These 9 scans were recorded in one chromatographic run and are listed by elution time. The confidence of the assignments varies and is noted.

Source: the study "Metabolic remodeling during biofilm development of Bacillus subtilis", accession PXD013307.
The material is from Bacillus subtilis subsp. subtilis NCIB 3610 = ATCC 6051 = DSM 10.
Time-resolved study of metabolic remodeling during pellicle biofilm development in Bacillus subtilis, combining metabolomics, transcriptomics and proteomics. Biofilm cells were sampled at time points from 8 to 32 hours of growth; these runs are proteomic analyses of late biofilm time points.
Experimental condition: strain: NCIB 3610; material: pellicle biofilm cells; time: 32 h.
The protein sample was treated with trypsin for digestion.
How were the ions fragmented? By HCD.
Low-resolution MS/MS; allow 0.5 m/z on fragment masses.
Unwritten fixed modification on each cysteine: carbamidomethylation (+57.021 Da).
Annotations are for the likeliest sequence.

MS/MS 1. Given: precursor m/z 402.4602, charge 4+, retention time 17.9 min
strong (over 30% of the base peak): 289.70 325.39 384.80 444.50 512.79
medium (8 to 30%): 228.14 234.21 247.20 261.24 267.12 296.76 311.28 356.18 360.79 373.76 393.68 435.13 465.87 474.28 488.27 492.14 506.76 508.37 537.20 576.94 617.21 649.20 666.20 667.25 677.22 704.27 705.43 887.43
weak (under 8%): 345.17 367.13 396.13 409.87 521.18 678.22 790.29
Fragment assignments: 234.21 y2 | 492.14 y4 | 677.22 y6 | 790.29 y7 | 396.13 y7(2+) | 887.43 y8 | 444.50 y8(2+) | 508.37 y10(2+) | 576.94 y11(2+) | 384.80 y11(3+) | 512.79 y16(3+) | 356.18 b5 | 649.20 b8 | 325.39 b8(2+) | 360.79 b9(2+) | 465.87 b11(2+) | 345.17 y3-H2O | 296.76 b7(2+) or y8(3+) | 678.22 y6 iso1
Suggested sequence: AGT(-18.01)SGVHGAPLGKEESK, tentative, 50%; else AGTS(-18.01)GVHGAPLGKEESK, doubtful, 35%
The site of the modification is ambiguous.

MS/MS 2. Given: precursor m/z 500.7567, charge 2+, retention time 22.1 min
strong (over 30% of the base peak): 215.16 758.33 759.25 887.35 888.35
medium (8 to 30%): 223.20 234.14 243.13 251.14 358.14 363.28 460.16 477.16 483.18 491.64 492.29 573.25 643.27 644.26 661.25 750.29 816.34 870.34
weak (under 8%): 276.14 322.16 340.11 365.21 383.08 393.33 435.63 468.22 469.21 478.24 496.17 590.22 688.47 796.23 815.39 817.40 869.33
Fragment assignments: 276.14 y2 | 363.28 y3 | 477.16 y4 | 590.22 y5 | 661.25 y6 | 758.33 y7 | 887.35 y8 | 243.13 b2 | 340.11 b3 | 460.16 y4-NH3 | 573.25 y5-NH3 | 643.27 y6-H2O | 644.26 y6-NH3 | 869.33 y8-H2O | 870.34 y8-NH3 | 215.16 a2 | 383.08 a4 | 496.17 a5 | 491.64 p-H2O(2+) | 478.24 y4 iso1 | 888.35 y8 iso1
Suggested sequence: IED(-18.01)ALNSTR, fairly confident, 90%

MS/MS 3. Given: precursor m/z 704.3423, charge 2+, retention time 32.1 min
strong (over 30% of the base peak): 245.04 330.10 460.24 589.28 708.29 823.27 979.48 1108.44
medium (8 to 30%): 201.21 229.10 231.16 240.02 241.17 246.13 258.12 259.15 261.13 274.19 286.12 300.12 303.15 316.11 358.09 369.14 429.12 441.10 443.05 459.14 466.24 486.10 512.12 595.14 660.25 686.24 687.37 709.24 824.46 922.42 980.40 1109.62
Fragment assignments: 246.13 y2 | 303.15 y3 | 466.24 y4 | 595.14 y5 | 708.29 y6 | 823.27 y7 | 922.42 y8 | 979.48 y9 | 1108.44 y10 | 300.12 b3 | 429.12 b4 | 486.10 b5 | 229.10 y2-NH3 | 286.12 y3-NH3 | 709.24 y6 iso1 | 824.46 y7 iso1 | 980.40 y9 iso1 | 1109.62 y10 iso1
Suggested sequence: VAEEGVDLEYGAR, confident, 99%

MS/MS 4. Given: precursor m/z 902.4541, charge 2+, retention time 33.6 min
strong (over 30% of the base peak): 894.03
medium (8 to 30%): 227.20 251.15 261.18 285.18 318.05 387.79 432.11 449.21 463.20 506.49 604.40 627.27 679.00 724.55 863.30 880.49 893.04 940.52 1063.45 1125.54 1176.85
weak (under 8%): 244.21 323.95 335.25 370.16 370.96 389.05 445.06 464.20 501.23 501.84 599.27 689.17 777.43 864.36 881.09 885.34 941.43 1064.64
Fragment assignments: 335.25 y2 | 449.21 y3 | 679.00 y5 | 863.30 y7 | 1063.45 y9 | 244.21 b2 | 627.27 b5 | 940.52 b8 | 506.49 b9(2+) | 318.05 y2-NH3 | 227.20 b2-NH3 | 463.20 b4-NH3 | 599.27 a5 | 432.11 y3-NH3 or y7(2+) | 893.04 p-H2O(2+) | 864.36 y7 iso1 | 941.43 b8 iso1 | 1064.64 y9 iso1
Suggested sequence: RSVHFIAEALTENCR at M+1, confident, 99%

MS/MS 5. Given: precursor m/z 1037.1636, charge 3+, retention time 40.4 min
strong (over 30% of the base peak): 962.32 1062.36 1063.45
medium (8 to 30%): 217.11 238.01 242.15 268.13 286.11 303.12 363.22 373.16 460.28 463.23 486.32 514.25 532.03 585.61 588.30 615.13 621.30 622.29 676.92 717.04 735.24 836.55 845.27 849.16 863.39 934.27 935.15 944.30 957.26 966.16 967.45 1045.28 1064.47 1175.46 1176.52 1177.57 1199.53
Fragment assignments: 303.12 y2 | 836.55 y7 | 1062.36 y9 | 532.03 y9(2+) | 1175.46 y10 | 588.30 y10(2+) | 286.11 b3 | 486.32 b5 | 615.13 b6 | 1199.53 b11 | 967.45 b17(2+) | 268.13 b3-H2O | 1063.45 y9 iso1 | 1176.52 y10 iso1
Suggested sequence: TPSAEEPKEETPFQSFQLPESSETERK at M+1, fairly confident, 90%

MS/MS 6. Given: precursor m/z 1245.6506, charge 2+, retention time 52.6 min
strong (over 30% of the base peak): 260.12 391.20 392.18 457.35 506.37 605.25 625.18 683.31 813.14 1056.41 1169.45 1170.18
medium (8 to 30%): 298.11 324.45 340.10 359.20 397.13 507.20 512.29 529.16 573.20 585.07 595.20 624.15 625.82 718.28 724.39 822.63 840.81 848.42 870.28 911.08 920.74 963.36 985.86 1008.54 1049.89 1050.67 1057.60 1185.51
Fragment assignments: 260.12 y2 | 391.20 y3 | 506.37 y4 | 605.25 y5 | 718.28 y6 | 512.29 b4 | 625.18 b5 | 1056.41 b9 | 1169.45 b10 | 813.14 b7 or b14-H2O(2+) | 507.20 y4 iso1 | 1057.60 b9 iso1
Suggested sequence: IREIITSNEIETQDELVDMLK at M+1, confident, 98%

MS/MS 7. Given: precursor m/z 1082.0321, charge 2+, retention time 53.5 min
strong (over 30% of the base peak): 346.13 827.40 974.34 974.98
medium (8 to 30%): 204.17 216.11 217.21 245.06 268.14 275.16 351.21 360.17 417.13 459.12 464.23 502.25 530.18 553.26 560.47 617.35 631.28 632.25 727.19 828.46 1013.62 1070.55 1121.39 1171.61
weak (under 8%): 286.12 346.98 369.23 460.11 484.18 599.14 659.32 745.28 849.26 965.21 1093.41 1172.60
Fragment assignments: 204.17 y2 | 275.16 y3 | 346.13 y4 | 459.12 y5 | 560.47 y6 | 631.28 y7 | 827.40 y9 | 1013.62 y10 | 1070.55 y11 | 1171.61 y12 | 974.98 y19(2+) | 216.11 b2 | 745.28 b7 | 1093.41 b10 | 727.19 b7-H2O | 828.46 y9 iso1 | 1172.60 y12 iso1
Suggested sequence: NTPFN(+0.98)GISCTGWPVATIAAGK, fairly confident, 90%; else N(+0.98)TPFNGISCTGWPVATIAAGK, doubtful, 5%
The site of the modification is ambiguous.

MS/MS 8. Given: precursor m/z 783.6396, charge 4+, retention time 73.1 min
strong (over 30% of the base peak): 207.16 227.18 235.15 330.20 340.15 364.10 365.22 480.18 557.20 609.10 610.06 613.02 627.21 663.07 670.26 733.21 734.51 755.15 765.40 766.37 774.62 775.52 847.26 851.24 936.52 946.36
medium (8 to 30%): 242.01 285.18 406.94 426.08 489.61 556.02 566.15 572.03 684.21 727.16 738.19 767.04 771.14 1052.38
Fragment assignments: no assignments
Suggested sequence: unknown

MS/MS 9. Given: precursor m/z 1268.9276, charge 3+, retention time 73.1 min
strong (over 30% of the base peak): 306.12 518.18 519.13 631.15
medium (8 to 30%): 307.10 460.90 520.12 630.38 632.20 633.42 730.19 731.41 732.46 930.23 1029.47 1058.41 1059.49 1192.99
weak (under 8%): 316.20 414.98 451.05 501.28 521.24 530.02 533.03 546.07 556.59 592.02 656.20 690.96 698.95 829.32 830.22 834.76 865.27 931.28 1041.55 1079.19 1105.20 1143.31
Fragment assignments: 306.12 y2 | 518.18 y4 | 631.15 y5 | 730.19 y6 | 829.32 y7 | 414.98 y7(2+) | 930.23 y8 | 1058.41 y9 | 592.02 b5 | 460.90 b4-H2O | 451.05 a4 | 1192.99 b21-H2O(2+) or b21-NH3(2+) | 519.13 y4 iso1 | 632.20 y5 iso1 | 931.28 y8 iso1
Suggested sequence: EADYIVFCGVHFMAETADMLTSEQQTVVLPDMR at M+1, fairly confident, 85%